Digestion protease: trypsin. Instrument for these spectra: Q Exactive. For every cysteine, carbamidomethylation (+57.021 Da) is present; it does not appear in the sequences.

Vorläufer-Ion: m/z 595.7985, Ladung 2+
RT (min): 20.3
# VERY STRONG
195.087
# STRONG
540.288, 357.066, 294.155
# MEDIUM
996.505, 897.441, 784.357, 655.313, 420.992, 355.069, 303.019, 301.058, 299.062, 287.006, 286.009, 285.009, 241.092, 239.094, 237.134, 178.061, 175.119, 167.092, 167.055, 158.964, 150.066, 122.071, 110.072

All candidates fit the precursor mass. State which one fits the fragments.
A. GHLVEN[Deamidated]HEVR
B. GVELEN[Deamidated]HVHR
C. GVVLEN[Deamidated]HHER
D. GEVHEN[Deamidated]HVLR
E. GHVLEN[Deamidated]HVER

E

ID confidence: 98%
Annotated peaks:
immonium H 110.072
a2+ 167.092
y1+ 175.119
b2+ 195.087
int(HV) 237.134
b3+ 294.155
y4+ 540.288
y5+ 655.313
y6+ 784.357
y7+ 897.441
y8+ 996.505